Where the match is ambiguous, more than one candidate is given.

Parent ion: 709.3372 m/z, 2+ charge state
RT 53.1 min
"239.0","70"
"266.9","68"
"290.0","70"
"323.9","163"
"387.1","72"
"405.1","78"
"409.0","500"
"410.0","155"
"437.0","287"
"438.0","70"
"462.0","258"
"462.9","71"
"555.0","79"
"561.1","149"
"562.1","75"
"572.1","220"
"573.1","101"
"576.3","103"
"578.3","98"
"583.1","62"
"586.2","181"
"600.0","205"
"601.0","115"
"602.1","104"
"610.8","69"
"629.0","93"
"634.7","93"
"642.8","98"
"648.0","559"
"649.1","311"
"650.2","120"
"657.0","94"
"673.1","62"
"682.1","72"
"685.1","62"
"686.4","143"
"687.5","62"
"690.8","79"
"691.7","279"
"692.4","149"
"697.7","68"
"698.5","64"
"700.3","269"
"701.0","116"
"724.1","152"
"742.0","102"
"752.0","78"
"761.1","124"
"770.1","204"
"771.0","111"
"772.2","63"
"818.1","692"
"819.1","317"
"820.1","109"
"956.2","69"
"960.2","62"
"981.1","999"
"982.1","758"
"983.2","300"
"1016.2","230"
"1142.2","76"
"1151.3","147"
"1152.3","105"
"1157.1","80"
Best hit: YCGIYGISVGEEK
Chance of being right: 99%
Elemental formula: C63H96N14O21S
Calculated monoisotopic mass: 1416.6595 Da
Observed mass: 1416.660 Da
Matched peaks: 239.0 = a2 | 266.9 = b2 | 323.9 = b3 | 387.1 = y3-H2O | 405.1 = y3 | 437.0 = b4 | 438.0 = b4 iso1 | 462.0 = y4 | 462.9 = y4 iso1 | 561.1 = y5 | 562.1 = y5 iso1 | 572.1 = a5 | 576.3 = y11++ | 600.0 = b5 | 629.0 = a6 | 648.0 = y6 | 649.1 = y6 iso1 | 657.0 = b6 | 700.3 = p-H2O++ | 752.0 = b7-H2O | 761.1 = y7 | 770.1 = b7 | 771.0 = b7 iso1 | 818.1 = y8 | 819.1 = y8 iso1 | 956.2 = b9 | 981.1 = y9 | 982.1 = y9 iso1 | 1142.2 = b11 | 1151.3 = y11 | 1152.3 = y11 iso1

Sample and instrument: Proteins were subjected to digestion with trypsin. The peptide ions were fragmented by CID. Low-resolution MS/MS; allow 0.5 m/z on fragment masses.